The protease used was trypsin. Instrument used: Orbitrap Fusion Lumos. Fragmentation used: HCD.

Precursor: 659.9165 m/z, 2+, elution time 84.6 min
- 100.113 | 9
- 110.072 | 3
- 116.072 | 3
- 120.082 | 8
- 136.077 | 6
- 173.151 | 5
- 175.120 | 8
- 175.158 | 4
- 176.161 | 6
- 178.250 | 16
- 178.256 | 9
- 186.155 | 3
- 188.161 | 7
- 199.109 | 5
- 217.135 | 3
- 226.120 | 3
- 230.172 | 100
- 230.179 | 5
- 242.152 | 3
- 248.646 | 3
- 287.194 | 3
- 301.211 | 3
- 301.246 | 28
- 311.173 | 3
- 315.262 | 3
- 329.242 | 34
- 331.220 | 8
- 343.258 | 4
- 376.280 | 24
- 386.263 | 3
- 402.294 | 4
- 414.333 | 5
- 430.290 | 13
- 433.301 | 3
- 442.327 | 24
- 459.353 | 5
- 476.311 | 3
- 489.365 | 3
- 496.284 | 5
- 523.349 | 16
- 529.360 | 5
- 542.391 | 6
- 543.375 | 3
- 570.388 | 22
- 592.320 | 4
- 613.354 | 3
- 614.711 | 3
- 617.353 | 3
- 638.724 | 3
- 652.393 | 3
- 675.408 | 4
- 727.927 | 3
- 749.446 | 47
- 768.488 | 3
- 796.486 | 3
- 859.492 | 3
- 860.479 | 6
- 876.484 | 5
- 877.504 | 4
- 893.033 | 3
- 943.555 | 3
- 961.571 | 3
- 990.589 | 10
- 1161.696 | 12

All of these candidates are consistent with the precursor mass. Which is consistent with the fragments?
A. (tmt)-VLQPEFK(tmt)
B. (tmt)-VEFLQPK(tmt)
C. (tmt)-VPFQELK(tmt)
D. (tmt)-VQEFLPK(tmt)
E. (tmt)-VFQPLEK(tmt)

(tmt)-VLQPEFK(tmt), option A. Totals of matched b and y ions: 11 for A, 4 for B, 5 for C, 4 for D and 5 for E.

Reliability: confident
Marked peaks:
m/z 230.17: intact tag
m/z 749.45: y4
m/z 329.24: b1
m/z 301.25: a1
m/z 442.33: b2
m/z 376.28: y1
m/z 570.39: b3
m/z 523.35: y2
m/z 990.59: y6
m/z 120.08: immonium F
m/z 542.39: a3
m/z 860.48: y5-NH3
m/z 414.33: a2
m/z 877.50: y5
m/z 796.49: b5
m/z 859.49: y5-H2O
m/z 768.49: a5
m/z 943.56: b6
m/z 242.15: internal-LQ
m/z 226.12: internal-QP
m/z 652.39: y3